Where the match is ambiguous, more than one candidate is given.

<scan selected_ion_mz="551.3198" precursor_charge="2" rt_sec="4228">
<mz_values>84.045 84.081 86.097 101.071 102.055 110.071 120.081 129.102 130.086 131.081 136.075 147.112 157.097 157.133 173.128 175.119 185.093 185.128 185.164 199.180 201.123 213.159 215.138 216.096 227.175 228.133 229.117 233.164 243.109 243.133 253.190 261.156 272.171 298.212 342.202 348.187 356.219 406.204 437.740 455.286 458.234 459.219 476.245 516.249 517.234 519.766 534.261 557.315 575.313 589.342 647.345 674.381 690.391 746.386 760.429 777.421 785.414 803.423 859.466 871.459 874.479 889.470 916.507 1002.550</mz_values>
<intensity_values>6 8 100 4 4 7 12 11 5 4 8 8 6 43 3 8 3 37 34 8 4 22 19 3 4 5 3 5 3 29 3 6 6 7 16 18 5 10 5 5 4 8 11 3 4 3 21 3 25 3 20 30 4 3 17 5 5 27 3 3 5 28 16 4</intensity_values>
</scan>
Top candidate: VLELIQSSGR
Assignment confidence: probable, 90%
Elemental formula: C47H84N14O16 | Theoretical neutral mass: 1100.6190 Da | Error: +5.5 ppm | Bond coverage: 7 of 9 | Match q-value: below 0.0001 | Protein's organism: Mus musculus | Residues the ladder does not order: S7-G9
Fragment ions: 84.045 imm(E-H2O) | 86.097 imm(L/I) | 101.071 imm(Q) | 102.055 imm(E) | 175.119 y1+ | 185.164 a2+ | 213.159 b2+ | 342.202 b3+ | 356.219 internal-LEL | 406.204 y4+ | 455.286 b4+ | 516.249 y5-H2O+ | 517.234 y5-NH3+ | 534.261 y5+ | 647.345 y6+ | 760.429 y7+ | 871.459 y8-H2O+ | 889.470 y8+ | 1002.550 y9+
Probably mixed in: ALLEVVQSGGK (2+), giving 147.112 y1+ | 185.128 b2+ | 261.156 y3+ | 298.212 b3+ | 348.187 y4+ | 476.245 y5+ | 575.313 y6+ | 674.381 y7+ | 803.423 y8+ | 916.507 y9+

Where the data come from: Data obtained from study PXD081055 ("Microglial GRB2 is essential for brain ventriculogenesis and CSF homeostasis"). This sample is of Mus musculus origin. The sample: material: whole brain; genotype: wild type (Grb2 fl/fl control). The digesting enzyme was trypsin. Spectra were recorded on Q Exactive Plus using HCD fragmentation.